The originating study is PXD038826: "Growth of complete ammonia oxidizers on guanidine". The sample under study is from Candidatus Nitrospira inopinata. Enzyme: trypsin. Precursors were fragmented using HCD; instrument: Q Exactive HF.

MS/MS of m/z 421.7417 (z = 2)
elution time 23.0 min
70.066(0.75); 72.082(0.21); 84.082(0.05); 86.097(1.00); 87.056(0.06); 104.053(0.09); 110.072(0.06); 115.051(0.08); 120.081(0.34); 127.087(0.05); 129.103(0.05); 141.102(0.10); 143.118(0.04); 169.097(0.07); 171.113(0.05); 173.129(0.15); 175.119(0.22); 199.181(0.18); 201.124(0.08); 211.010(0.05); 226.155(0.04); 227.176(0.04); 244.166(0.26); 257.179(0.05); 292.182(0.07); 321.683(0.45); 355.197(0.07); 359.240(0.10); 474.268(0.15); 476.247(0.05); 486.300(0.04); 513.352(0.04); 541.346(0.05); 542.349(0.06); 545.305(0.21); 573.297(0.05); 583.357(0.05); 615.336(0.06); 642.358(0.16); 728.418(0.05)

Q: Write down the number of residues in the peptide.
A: The peptide has 8 residues.

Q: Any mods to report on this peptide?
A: None.

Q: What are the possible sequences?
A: LSPADIAR (very strong, 99%)

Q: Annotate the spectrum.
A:
86.097  imm L/I
70.066  imm P
321.683  y6 2+
175.119  y1
545.305  y5
642.358  y6
474.268  y4
173.129  a2
359.240  y3
141.102  int. PA-CO
201.124  b2
169.097  int. PA

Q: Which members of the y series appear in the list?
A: y1, y3, y4, y5 and y6.